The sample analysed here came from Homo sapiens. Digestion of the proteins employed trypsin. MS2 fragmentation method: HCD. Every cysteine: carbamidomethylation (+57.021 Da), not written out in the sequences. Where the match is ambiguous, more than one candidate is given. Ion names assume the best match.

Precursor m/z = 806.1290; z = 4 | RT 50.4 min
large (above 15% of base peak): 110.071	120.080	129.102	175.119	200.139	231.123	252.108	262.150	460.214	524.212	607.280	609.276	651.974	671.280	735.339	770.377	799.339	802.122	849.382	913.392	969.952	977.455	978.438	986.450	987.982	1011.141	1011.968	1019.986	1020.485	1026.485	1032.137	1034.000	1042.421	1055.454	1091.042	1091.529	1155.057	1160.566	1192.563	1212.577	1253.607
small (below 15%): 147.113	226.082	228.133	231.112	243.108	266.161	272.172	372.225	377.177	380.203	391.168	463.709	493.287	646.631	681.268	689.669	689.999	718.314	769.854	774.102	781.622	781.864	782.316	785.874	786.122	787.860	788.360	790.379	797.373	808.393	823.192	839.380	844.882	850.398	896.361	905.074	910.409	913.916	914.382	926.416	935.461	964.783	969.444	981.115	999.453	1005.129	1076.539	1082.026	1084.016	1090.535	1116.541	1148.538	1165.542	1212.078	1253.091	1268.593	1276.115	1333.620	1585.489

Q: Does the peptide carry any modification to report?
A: Yep: oxidation on M23.

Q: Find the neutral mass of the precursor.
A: 3220.487 Da [(m/z − 1.00728) × 4].

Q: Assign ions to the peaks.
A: immonium H = 110.071, immonium F = 120.080, y1 = 175.119, internal NL-28 = 200.139, internal NL = 228.133, internal NQ = 243.108, internal HN = 252.108, y2 = 262.150, b2 = 266.161, y3 = 377.177, b3 = 380.203, y6-18^2 = 391.168, y4-64 = 460.214, b8^2 = 463.709, b4 = 493.287, y4 = 524.212, y5-64 = 607.280, b16^3 = 651.974, y5 = 671.280, b17^3 = 689.669, b17^3 M+1 = 689.999, y6-64 = 735.339, b19^3 = 770.377, y25^4 = 774.102, y6-17 = 782.316, y6 = 799.339, b20^3 = 808.393, b7 = 839.380, y7-64 = 849.382, y7-17 = 896.361, y22^3 = 910.409, b8 = 926.416, b16^2 = 977.455, y16-64^2 = 987.982, y16^2 = 1019.986, y16^2 M+1 = 1020.485, b17^2 = 1034.000, y8 = 1042.421, b9 = 1055.454, b18-17^2 = 1082.026, y17^2 = 1084.016, b18^2 = 1090.535, y18-64^2 = 1116.541, y18^2 = 1148.538, b19^2 = 1155.057, b10-18 = 1165.542, b20^2 = 1212.078, b20^2 M+1 = 1212.577, y10 = 1268.593, b21^2 = 1276.115

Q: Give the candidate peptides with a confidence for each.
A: KHNLCGESEKEQIREDILENQFM[Oxidation]DSR, probability 99%